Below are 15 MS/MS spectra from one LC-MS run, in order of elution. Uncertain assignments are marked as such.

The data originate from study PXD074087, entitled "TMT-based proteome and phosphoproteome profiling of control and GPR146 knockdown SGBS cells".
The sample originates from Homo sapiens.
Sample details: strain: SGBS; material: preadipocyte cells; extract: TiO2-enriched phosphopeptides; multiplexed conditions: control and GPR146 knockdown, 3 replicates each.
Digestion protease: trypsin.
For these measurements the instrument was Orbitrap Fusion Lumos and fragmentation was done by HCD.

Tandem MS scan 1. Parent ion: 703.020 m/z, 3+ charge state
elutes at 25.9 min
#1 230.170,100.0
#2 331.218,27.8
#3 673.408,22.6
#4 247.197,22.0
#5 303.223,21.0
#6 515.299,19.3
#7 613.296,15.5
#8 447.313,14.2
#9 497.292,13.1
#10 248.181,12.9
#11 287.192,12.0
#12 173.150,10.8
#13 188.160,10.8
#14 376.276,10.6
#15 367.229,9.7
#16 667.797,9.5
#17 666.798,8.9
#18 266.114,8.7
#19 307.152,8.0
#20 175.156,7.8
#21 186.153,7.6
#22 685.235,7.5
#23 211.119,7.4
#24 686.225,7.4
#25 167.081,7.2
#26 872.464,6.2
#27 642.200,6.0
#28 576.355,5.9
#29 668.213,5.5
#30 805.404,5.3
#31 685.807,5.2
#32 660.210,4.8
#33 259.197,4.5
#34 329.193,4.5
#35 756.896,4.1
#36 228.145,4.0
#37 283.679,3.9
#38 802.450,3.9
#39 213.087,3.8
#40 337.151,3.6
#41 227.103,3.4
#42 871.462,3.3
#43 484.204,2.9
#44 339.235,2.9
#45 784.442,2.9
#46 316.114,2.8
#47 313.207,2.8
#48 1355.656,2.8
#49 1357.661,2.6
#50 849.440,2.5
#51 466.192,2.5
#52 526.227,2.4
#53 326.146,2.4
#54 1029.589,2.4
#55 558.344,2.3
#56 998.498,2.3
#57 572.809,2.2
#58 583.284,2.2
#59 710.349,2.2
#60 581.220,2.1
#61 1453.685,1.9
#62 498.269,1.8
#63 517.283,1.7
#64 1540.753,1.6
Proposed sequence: (+229.16)-TPS(+79.97)PAAEDAREPEAK(+229.16)
Estimated confidence: 0.99
Backbone bonds with an ion: 9 of 14
Species: Homo sapiens
Marked peaks:
ion	m/z
whole tag	230.170
a1	303.223
AED internal	316.114
b1	331.218
y1	376.276
y2	447.313
PAAED internal	484.204
b3-H3PO4	497.292
y7 2+	515.299
y3-H2O	558.344
y8 2+	572.809
y3	576.355
y4	673.408
y12 2+	756.896
y5-H2O	784.442
y5	802.450
y7	1029.589

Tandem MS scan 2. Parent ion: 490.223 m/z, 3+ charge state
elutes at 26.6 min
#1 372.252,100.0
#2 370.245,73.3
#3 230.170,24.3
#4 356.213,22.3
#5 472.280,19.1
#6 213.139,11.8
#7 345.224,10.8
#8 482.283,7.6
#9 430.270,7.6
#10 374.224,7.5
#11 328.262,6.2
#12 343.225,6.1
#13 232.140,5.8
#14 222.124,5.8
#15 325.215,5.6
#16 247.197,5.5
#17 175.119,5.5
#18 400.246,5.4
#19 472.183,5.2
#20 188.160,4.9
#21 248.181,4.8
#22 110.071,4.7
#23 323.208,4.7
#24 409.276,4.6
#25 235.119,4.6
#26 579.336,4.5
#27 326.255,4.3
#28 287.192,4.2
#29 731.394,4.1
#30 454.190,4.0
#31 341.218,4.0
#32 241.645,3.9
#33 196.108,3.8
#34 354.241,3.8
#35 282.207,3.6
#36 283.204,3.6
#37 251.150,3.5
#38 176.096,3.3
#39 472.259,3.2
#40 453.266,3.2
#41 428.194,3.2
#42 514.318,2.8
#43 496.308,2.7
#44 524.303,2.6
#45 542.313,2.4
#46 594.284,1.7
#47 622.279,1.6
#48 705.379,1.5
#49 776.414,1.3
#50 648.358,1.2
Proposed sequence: (+229.16)-GS(+79.97)PATS(+79.97)PHLGR
Estimated confidence: 0.90
Lower-ranked matches: (+229.16)-GS(+79.97)PAT(+79.97)SPHLGR (confidence 0.05)
Positional isomers that this scan does not fully resolve.
Backbone bonds with an ion: 8 of 10
Species: Homo sapiens
Marked peaks for the leading candidate:
ion	m/z
imm H	110.071
y1	175.119
whole tag	230.170
y2	232.140
y4 2+	241.645
b1	287.192
y3	345.224
b2-H3PO4	356.213
b3-H3PO4	453.266
b2	454.190
y4	482.283
b4-H3PO4	524.303
y5	579.336
a4	594.284
b4	622.279
y6-H3PO4	648.358

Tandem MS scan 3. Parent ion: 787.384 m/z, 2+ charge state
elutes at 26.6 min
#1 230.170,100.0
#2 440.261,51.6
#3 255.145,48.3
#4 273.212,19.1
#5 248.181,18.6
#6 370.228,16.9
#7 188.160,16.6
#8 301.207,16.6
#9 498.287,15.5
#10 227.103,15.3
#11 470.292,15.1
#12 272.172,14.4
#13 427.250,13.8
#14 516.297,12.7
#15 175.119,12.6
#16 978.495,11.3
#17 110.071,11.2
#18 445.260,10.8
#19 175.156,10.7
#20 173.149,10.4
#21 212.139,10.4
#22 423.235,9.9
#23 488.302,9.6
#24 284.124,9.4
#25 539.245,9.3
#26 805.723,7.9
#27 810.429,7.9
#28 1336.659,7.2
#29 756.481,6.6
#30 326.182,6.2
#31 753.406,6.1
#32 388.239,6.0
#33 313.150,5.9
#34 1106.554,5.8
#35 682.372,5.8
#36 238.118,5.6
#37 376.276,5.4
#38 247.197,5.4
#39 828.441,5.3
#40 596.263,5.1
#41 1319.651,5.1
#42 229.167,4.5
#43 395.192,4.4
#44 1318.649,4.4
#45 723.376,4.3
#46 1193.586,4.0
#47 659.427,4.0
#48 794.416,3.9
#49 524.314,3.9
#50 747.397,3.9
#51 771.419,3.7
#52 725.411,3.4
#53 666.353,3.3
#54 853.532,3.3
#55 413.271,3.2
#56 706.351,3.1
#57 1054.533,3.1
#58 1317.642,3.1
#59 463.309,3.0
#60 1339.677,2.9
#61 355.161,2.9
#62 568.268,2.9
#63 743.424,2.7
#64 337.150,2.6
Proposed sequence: (+229.16)-AS(+79.97)GAPSAGPEPAPR
Estimated confidence: 0.98
Backbone bonds with an ion: 9 of 13
Species: Homo sapiens
Marked peaks:
ion	m/z
y1	175.119
PE internal	227.103
whole tag	230.170
y2-NH3	255.145
y2	272.172
a1	273.212
GPE internal	284.124
b1	301.207
GAPS internal	313.150
y3-NH3	326.182
AGPE internal	355.161
b2-H3PO4	370.228
PEPA internal	395.192
y4-NH3	423.235
b3-H3PO4	427.250
y4	440.261
b4-H3PO4	498.287
PSAGPE internal	539.245
a4	568.268
b4	596.263
y6	666.353
b6-H3PO4	682.372
y7-NH3	706.351
y7	723.376
b7-H3PO4	753.406
y8	794.416
b8-H3PO4	810.429
y10	978.495
y12	1106.554

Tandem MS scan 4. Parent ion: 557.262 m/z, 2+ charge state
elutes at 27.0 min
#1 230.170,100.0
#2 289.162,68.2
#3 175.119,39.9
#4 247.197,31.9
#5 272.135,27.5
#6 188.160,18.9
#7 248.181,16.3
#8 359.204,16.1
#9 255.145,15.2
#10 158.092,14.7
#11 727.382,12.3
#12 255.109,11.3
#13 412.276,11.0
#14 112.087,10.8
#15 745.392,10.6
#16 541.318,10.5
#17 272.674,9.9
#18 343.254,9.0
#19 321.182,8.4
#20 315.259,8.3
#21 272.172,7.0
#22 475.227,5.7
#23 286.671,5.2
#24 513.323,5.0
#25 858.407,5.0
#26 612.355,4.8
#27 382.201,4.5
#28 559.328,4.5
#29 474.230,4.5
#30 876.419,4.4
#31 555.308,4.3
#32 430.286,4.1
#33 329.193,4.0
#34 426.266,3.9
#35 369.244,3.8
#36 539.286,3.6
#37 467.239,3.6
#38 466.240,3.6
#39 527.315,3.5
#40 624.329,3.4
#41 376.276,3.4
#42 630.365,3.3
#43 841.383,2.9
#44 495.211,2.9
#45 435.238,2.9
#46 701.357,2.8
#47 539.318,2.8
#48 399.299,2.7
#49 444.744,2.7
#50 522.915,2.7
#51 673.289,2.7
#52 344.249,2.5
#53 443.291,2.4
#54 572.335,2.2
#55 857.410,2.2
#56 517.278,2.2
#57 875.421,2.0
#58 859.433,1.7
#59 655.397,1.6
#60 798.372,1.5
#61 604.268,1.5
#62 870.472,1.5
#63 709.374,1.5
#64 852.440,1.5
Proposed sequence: (+229.16)-LS(+79.97)EADNR
Estimated confidence: 0.99
Backbone bonds with an ion: 5 of 6
Species: Homo sapiens
Marked peaks:
ion	m/z
imm R-NH3	112.087
y1-NH3	158.092
y1	175.119
whole tag	230.170
y2-NH3	272.135
y2	289.162
a1	315.259
b1	343.254
b2-H3PO4	412.276
y4	475.227
b3-H3PO4	541.318
y5	604.268
b4-H3PO4	612.355
y6-H3PO4	673.289
b5-H3PO4	727.382

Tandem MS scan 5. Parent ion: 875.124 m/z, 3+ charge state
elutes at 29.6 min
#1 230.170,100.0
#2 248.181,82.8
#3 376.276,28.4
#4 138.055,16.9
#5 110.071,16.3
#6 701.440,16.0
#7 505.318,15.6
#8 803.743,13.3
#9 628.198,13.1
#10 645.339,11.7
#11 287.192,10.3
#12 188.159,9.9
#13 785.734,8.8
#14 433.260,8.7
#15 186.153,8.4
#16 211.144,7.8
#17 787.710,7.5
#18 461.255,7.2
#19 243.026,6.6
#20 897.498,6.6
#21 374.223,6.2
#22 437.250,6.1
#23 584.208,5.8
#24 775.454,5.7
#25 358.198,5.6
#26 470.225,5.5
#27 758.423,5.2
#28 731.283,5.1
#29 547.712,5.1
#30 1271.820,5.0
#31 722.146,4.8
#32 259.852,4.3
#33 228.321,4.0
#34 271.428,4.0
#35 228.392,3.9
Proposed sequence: (+229.16)-GSSPSIRPIQGSQGSSS(+79.97)PVEK(+229.16)
Estimated confidence: 0.55
Lower-ranked matches: (+229.16)-GSSPSIRPIQGSQGSS(+79.97)SPVEK(+229.16) (confidence 0.15); (+229.16)-GSSPSIRPIQGSQGS(+79.97)SSPVEK(+229.16) (confidence 0.10); (+229.16)-GSSPSIRPIQGS(+79.97)QGSSSPVEK(+229.16) (confidence 0.10)
Positional isomers that this scan does not fully resolve.
Species: Homo sapiens
Marked peaks for the leading candidate:
ion	m/z
whole tag	230.170
b1	287.192
b2	374.223
y1	376.276
a3	433.260
b3	461.255
y2	505.318
b5	645.339
y4	701.440
b6	758.423
b7-NH3	897.498

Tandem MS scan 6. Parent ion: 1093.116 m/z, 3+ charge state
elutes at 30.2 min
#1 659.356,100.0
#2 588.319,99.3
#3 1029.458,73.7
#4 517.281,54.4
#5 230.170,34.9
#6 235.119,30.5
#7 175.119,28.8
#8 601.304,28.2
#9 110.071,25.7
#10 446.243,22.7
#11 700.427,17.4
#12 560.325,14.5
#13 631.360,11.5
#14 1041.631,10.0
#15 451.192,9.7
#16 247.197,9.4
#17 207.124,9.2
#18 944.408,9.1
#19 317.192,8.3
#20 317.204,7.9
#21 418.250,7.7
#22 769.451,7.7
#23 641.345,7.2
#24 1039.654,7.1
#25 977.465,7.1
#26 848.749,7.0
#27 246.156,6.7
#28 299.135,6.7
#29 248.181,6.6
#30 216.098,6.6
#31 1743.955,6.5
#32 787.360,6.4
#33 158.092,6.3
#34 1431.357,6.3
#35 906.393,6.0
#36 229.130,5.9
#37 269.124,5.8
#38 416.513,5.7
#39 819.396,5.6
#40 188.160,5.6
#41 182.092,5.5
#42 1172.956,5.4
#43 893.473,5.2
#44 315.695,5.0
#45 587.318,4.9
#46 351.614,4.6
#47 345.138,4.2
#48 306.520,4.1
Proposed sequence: (+229.16)-SEAAAPHT(+79.97)DAGGGLSS(+79.97)DEEEGTSSQAEAAR
Estimated confidence: 0.40
Lower-ranked matches: (+229.16)-SEAAAPHT(+79.97)DAGGGLS(+79.97)SDEEEGTSSQAEAAR (confidence 0.30); (+229.16)-SEAAAPHTDAGGGLS(+79.97)S(+79.97)DEEEGTSSQAEAAR (confidence 0.15)
Positional isomers that this scan does not fully resolve.
Species: Homo sapiens
Marked peaks for the leading candidate:
ion	m/z
imm H	110.071
y1-NH3	158.092
y1	175.119
PH-CO internal	207.124
SQ internal	216.098
y2-NH3	229.130
whole tag	230.170
PH internal	235.119
y2	246.156
y3	317.192
b1	317.204
a2	418.250
b2	446.243
b3	517.281
a4	560.325
b4	588.319
a5	631.360
b5-H2O	641.345
b5	659.356
y8	819.396
b7	893.473
y10	977.465

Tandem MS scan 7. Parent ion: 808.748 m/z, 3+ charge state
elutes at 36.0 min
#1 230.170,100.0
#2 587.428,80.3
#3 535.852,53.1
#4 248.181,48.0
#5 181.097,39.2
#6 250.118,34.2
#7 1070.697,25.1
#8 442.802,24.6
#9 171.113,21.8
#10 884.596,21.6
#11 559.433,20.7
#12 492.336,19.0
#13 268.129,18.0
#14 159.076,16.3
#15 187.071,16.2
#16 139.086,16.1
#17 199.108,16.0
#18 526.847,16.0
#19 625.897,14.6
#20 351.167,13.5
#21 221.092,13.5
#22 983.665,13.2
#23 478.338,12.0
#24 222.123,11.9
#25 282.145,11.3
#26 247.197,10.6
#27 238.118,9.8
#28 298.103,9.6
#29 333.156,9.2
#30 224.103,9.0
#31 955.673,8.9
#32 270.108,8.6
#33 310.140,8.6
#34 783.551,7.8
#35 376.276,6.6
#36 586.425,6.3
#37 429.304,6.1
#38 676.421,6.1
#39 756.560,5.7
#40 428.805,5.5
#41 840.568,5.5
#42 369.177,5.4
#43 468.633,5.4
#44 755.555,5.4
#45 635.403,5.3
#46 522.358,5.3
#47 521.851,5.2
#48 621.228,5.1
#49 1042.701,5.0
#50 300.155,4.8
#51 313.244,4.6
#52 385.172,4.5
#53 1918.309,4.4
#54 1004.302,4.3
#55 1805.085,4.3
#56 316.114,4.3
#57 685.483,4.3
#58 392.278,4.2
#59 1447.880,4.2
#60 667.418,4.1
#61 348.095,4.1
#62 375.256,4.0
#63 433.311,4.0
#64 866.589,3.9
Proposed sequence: (+229.16)-K(+229.16)PVTVSPT(+79.97)TPTSPTEGEAS
Estimated confidence: 0.65
Lower-ranked matches: (+229.16)-K(+229.16)PVTVSPTT(+79.97)PTSPTEGEAS (confidence 0.20)
Positional isomers that this scan does not fully resolve.
Species: Homo sapiens
Marked peaks for the leading candidate:
ion	m/z
y2-H2O	159.076
whole tag	230.170
TPT-H2O internal	282.145
EGE-H2O internal	298.103
TPT internal	300.155
EGE internal	316.114
PTEG internal	385.172
b3 2+	392.278
b4 2+	442.802
b5 2+	492.336
b6-H2O 2+	526.847
b6 2+	535.852
a1	559.433
b1	587.428
b8-H3PO4 2+	625.897
b9-H3PO4 2+	676.421
a3	755.555
b3	783.551
b4-H2O	866.589
b4	884.596
a5	955.673
b5	983.665
a6	1042.701
b6	1070.697

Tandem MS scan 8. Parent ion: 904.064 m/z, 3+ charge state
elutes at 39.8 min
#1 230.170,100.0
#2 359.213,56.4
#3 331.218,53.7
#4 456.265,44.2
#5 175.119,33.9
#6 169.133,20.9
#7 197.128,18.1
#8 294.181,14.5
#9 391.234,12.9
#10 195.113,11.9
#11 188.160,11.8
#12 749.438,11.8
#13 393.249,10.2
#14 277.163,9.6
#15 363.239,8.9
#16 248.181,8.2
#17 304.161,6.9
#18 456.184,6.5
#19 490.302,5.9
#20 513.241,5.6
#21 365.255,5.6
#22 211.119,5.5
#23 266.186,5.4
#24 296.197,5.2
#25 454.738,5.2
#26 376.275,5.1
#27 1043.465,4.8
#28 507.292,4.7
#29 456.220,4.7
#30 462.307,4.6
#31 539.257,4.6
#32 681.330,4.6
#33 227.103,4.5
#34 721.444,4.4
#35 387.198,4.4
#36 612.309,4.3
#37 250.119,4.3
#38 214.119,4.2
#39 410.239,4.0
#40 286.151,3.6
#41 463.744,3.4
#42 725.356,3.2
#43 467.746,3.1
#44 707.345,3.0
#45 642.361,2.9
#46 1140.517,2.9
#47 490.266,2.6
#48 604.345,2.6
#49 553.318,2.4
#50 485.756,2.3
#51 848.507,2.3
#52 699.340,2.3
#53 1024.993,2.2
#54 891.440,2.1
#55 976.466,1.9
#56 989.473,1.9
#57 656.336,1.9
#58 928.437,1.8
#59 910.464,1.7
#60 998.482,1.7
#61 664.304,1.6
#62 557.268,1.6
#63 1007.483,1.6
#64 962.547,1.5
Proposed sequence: (+229.16)-EPPPVVNY(+79.97)EEDARS(+79.97)VTSM(+15.99)ER
Estimated confidence: 0.25
Lower-ranked matches: (+229.16)-EPPPVVNY(+79.97)EEDARSVTS(+79.97)M(+15.99)ER (confidence 0.15); (+229.16)-EPPPVVNY(+79.97)EEDARSVT(+79.97)SM(+15.99)ER (confidence 0.15); (+229.16)-EPPPVVNYEEDARS(+79.97)VTS(+79.97)M(+15.99)ER (confidence 0.10)
Positional isomers that this scan does not fully resolve.
Marked peaks for the leading candidate:
ion	m/z
y1	175.119
whole tag	230.170
y2-H2O	286.151
PPV internal	294.181
PVV internal	296.197
y2	304.161
a1	331.218
b1	359.213
y3-CH4SO	387.198
PPPV internal	391.234
PPVV internal	393.249
PVVN internal	410.239
b2	456.265
PPPVV internal	490.302
PPVVN internal	507.292
b3	553.318
PPPVVN internal	604.345
a5	721.444
b5	749.438
b6	848.507
b7	962.547

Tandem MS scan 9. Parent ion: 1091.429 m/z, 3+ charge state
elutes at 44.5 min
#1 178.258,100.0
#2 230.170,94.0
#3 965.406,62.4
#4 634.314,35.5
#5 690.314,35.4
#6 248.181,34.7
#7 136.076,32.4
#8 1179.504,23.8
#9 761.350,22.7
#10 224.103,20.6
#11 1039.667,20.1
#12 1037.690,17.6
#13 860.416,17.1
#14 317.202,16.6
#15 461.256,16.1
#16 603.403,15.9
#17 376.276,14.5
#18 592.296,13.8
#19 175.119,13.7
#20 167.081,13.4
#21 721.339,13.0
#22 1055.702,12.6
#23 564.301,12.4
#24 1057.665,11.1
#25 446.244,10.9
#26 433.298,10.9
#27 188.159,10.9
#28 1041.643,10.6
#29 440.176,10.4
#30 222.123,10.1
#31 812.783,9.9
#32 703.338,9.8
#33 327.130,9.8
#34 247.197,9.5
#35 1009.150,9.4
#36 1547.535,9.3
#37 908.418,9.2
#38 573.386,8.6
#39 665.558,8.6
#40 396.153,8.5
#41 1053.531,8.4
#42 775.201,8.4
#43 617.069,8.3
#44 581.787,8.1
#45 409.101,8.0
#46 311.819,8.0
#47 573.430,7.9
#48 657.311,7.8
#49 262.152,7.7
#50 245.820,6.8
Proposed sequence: (+229.16)-SGSMEEDVDTSPGGDYYTS(+79.97)PSS(+79.97)PTSSSR
Estimated confidence: 0.30
Lower-ranked matches: (+229.16)-SGSMEEDVDTS(+79.97)PGGDYYTSPSS(+79.97)PTSSSR (confidence 0.15); (+229.16)-SGSMEEDVDTSPGGDYY(+79.97)TSPSS(+79.97)PTSSSR (confidence 0.10); (+229.16)-SGSMEEDVDTSPGGDYYTSPS(+79.97)S(+79.97)PTSSSR (confidence 0.10)
Positional isomers that this scan does not fully resolve.
Marked peaks for the leading candidate:
ion	m/z
imm Y	136.076
y1	175.119
whole tag	230.170
y2	262.152
b1	317.202
PGGD internal	327.130
b3	461.256
a4	564.301
b4	592.296
y6	634.314
b5	721.339
b7	965.406
b9	1179.504

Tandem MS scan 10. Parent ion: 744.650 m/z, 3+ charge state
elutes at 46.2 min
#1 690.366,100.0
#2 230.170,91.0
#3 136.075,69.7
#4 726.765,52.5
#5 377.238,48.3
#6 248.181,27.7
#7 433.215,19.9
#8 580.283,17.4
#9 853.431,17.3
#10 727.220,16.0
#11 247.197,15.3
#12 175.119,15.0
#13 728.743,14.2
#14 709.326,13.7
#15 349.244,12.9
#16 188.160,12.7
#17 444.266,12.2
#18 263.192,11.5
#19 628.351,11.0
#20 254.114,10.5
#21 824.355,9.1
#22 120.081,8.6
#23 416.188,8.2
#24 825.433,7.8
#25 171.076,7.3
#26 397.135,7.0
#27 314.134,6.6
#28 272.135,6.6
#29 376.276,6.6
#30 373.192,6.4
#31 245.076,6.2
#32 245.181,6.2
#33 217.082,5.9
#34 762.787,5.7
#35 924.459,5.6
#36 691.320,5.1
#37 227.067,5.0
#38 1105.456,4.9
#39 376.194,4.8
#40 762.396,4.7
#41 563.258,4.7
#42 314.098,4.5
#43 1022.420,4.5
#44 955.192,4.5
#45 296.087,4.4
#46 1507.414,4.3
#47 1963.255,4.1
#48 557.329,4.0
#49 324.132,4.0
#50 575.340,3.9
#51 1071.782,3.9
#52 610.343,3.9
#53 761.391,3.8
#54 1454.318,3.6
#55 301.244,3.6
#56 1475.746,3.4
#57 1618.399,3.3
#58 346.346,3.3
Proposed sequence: (+229.16)-FPTDYASTS(+79.97)EDEFGSNR
Estimated confidence: 0.60
Lower-ranked matches: (+229.16)-FPTDYAS(+79.97)TSEDEFGSNR (confidence 0.25); (+229.16)-FPTDYAST(+79.97)SEDEFGSNR (confidence 0.15)
Positional isomers that this scan does not fully resolve.
Species: Homo sapiens
Marked peaks for the leading candidate:
ion	m/z
imm F	120.081
imm Y	136.075
y1	175.119
TD internal	217.082
ED-H2O internal	227.067
whole tag	230.170
ED internal	245.076
y2-NH3	272.135
PTD internal	314.134
a1	349.244
y3	376.194
b1	377.238
y4-NH3	416.188
y4	433.215
b3-H2O	557.329
y5-NH3	563.258
b3	575.340
y5	580.283
b4	690.366
y6-H2O	691.320
y6	709.326
y13-H2O 2+	762.787
y7	824.355
a5	825.433
b5	853.431
b6	924.459
y9-H3PO4	1022.420

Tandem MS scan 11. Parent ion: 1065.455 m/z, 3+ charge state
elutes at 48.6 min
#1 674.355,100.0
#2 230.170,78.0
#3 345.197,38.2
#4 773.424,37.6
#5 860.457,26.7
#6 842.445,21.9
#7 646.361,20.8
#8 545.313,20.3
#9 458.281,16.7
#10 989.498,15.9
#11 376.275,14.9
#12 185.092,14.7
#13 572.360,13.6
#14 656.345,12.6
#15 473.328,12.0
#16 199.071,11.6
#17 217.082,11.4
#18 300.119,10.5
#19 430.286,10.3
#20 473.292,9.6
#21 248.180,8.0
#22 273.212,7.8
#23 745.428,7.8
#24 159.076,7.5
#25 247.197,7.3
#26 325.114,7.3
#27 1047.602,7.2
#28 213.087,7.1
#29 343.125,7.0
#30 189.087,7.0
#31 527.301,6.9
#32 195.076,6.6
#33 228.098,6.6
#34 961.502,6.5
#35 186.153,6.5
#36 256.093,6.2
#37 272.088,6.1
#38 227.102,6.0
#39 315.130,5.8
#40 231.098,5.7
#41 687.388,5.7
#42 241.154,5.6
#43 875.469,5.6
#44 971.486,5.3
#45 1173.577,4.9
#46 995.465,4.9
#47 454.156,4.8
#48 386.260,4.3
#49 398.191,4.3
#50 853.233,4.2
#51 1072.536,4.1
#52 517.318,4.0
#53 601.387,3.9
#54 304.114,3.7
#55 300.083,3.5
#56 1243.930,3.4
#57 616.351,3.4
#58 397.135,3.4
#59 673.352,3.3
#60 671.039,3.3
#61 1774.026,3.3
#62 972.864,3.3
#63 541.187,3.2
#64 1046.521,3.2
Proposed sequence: unidentified

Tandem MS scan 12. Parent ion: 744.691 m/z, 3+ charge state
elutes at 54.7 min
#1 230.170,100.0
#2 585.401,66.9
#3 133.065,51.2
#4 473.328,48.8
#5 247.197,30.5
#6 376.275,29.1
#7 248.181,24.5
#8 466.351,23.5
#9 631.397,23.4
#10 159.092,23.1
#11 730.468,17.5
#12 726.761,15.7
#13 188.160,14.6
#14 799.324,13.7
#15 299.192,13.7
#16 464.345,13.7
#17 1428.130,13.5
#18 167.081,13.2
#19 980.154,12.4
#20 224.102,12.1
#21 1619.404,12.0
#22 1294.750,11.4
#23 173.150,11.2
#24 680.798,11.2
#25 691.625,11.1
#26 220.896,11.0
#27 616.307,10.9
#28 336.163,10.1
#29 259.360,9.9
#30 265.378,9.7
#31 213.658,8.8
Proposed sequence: (+229.16)-S(+79.97)PSM(+15.99)AVPS(+79.97)PGWVASPK(+229.16)
Estimated confidence: 0.80
Lower-ranked matches: (+229.16)-SPS(+79.97)M(+15.99)AVPS(+79.97)PGWVASPK(+229.16) (confidence 0.10)
Positional isomers that this scan does not fully resolve.
Species: Homo sapiens
Marked peaks for the leading candidate:
ion	m/z
imm W	159.092
whole tag	230.170
y1	376.275
y2	473.328
y4	631.397
y5	730.468
b5	799.324

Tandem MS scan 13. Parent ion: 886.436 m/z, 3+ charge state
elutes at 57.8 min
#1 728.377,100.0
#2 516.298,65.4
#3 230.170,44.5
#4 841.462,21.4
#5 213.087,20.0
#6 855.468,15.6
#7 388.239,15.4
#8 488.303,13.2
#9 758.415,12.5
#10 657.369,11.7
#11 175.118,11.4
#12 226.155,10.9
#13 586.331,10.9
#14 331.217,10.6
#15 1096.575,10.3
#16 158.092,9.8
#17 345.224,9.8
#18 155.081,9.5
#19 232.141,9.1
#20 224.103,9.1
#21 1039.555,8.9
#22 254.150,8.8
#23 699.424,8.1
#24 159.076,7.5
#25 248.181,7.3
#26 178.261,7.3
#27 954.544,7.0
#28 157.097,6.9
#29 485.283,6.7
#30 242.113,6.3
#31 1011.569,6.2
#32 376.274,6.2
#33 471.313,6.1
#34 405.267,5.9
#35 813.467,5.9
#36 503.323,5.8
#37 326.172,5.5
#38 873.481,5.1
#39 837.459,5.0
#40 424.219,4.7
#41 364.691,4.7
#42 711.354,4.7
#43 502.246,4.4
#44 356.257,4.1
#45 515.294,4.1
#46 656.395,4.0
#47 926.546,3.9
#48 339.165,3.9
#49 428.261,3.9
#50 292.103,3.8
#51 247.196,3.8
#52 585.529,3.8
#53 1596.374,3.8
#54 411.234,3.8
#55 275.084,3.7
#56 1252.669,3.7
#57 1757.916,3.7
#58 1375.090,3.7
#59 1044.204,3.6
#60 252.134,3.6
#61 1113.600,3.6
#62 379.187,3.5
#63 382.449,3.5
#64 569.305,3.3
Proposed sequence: (+229.16)-TGQPDLLGTGT(+79.97)LGPSPTATGT(+79.97)LGR
Estimated confidence: 0.50
Lower-ranked matches: (+229.16)-TGQPDLLGT(+79.97)GTLGPSPTATGT(+79.97)LGR (confidence 0.35)
Positional isomers that this scan does not fully resolve.
Species: Homo sapiens
Marked peaks for the leading candidate:
ion	m/z
GP internal	155.081
y1-NH3	158.092
GT internal	159.076
y1	175.118
PD internal	213.087
GPS-H2O internal	224.103
whole tag	230.170
y2	232.141
GPS internal	242.113
PDL internal	326.172
b1	331.217
GPSP internal	339.165
y3	345.224
b2	388.239
y4-H3PO4	428.261
y5-H3PO4	485.283
a3	488.303
b3	516.298
y6-H3PO4	586.331
y7-H3PO4	657.369
b5-NH3	711.354
b5	728.377
y8-H3PO4	758.415
a6	813.467
b6	841.462
y9-H3PO4	855.468
a7	926.546
b7	954.544
b8	1011.569
y11-H3PO4	1039.555
y12-H3PO4	1096.575
b11-H3PO4	1252.669

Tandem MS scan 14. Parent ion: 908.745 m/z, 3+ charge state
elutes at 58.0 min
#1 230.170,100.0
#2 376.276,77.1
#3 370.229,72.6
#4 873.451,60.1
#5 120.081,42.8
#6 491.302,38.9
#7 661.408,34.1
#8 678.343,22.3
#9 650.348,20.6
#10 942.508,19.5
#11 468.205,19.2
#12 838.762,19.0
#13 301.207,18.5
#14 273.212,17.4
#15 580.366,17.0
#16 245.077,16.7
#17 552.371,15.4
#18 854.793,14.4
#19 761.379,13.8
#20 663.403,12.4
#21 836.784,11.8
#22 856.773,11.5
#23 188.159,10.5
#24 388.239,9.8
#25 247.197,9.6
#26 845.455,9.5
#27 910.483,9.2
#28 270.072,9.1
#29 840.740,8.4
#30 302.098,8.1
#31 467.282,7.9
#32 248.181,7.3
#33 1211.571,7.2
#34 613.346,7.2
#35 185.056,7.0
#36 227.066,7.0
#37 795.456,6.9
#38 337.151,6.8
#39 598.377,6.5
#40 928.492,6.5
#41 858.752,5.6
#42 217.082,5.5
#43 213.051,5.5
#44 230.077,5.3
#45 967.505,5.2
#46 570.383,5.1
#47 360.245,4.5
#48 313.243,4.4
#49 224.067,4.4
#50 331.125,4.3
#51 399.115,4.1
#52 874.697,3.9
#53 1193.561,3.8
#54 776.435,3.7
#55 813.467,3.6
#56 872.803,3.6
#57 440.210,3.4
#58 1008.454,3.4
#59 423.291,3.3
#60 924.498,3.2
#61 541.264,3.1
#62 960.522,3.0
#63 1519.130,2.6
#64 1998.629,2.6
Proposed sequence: (+229.16)-AS(+79.97)PITNDGEDEFVPS(+79.97)DGLDK(+229.16)
Estimated confidence: 0.99
Backbone bonds with an ion: 8 of 19
Species: Homo sapiens
Marked peaks:
ion	m/z
imm F	120.081
ED-CO internal	217.082
ED-H2O internal	227.066
ND internal	230.077
whole tag	230.170
ED internal	245.077
a1	273.212
b1	301.207
DGE internal	302.098
TND internal	331.125
b2-H3PO4	370.229
y1	376.276
a2	440.210
b3-H3PO4	467.282
b2	468.205
y2	491.302
PITND internal	541.264
b4-H3PO4	580.366
a4	650.348
y4	661.408
b4	678.343
b5-H2O	761.379
y5	776.435
b6-H3PO4	795.456
y6-H3PO4	845.455
b7-H3PO4	910.483
y7-H3PO4	942.508
b8-H3PO4	967.505
b7	1008.454
b10-H3PO4	1211.571

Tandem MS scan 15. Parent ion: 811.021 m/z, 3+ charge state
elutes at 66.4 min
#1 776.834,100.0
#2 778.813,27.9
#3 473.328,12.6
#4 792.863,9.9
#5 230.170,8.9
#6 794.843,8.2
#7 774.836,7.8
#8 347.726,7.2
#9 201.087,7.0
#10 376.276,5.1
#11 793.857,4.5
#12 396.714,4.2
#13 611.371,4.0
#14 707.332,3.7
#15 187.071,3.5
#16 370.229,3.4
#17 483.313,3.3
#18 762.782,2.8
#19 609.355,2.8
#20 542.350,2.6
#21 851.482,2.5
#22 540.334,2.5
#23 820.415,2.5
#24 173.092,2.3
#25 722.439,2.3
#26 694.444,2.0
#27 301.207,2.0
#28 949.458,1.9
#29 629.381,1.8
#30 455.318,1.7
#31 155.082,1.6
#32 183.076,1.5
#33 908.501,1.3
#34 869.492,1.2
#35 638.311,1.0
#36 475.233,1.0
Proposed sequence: (+229.16)-EEEEEYEEEGEEEGEK(+229.16)
Estimated confidence: 0.60
Marked peaks:
ion	m/z
whole tag	230.170
y1	376.276
y6 2+	475.233
y5	820.415
y6	949.458